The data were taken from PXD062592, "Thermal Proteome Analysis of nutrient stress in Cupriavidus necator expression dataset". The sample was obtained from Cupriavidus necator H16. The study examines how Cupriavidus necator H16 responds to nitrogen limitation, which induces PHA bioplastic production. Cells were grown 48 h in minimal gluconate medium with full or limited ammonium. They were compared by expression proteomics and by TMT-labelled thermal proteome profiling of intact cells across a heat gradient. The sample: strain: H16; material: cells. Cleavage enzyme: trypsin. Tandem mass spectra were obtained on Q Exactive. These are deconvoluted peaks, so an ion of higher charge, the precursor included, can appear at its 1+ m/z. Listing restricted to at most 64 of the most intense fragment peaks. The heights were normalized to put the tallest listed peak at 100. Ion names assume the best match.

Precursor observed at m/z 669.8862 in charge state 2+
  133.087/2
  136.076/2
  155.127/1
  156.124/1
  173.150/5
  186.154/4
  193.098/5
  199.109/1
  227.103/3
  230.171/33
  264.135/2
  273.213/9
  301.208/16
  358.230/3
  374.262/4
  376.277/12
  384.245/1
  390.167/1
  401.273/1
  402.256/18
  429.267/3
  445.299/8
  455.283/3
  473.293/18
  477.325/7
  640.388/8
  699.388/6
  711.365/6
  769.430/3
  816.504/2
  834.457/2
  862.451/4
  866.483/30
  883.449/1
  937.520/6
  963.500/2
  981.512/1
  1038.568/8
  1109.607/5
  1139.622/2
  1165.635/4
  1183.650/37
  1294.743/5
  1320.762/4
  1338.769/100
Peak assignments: 376.277: y1+; 477.325: y2+; 640.388: y3+; 769.430: y4+; 866.483: y5+; 937.520: y6+; 1038.568: y7+; 301.208: b1+; 402.256: b2+; 473.293: b3+; 699.388: b5+; 862.451: b6+; 963.500: b7+; 384.245: b2-H2O+; 455.283: b3-H2O+; 273.213: a1+; 374.262: a2+; 445.299: a3+; 834.457: a6+; 1338.769: parent+; 199.109: internal-PE-CO; 227.103: internal-PE; 390.167: internal-PEY; 136.076: imm Y; 230.171: cleaved tag
What it could be:
1. (+229.16)-ATAPEYTK(+229.16) - near certain
Precursor error: -1.4 ppm | Explained intensity: 76% | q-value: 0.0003 | Protein: ABC-type transporter, periplasmic component: HAAT family (H16_A3630, Q0K5N4) | Residues: 132-139 | Taxon: Cupriavidus necator | Specificity: one end was not made by the enzyme